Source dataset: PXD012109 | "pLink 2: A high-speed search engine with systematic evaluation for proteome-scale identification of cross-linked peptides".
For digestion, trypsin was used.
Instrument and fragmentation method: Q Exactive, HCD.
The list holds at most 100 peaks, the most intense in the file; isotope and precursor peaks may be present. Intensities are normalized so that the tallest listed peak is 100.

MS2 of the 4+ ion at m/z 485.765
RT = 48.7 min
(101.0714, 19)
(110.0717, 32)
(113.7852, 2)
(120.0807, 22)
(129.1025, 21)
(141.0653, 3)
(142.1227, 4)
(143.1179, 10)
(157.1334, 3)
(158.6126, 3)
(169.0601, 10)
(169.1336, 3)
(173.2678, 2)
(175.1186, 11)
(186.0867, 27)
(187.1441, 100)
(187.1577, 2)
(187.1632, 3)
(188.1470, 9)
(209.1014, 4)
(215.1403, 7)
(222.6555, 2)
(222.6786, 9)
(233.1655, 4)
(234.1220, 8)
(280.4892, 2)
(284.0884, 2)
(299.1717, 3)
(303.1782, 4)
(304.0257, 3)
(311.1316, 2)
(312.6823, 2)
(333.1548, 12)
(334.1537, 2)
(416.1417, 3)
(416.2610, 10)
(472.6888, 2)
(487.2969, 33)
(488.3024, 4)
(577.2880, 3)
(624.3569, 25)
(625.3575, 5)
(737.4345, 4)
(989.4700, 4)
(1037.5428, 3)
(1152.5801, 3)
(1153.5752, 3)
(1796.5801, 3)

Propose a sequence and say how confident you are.
TLANFLKDDANIHAIQR (99%)

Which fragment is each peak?
187.14 = a2, 110.07 = imm. H, 186.09 = int. AN, 624.36 = y5, 120.08 = imm. F, 101.07 = imm. Q, 333.15 = int. ANF, 175.12 = y1, 416.26 = y3, 188.15 = a2 isotope, 215.14 = b2, 625.36 = y5 isotope, 209.10 = int. HA, 303.18 = y2, 737.43 = y6, 1152.58 = y10, 416.14 = int. DDAN, 1153.58 = y10 isotope, 299.17 = int. LAN, 1037.54 = y9, 312.68 = y5++

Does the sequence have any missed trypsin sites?
1: after K7.

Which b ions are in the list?
b2.

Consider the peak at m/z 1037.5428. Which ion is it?
Peak m/z 1037.5428 -> y9: the last 9 residues (DANIHAIQR), charge 1+.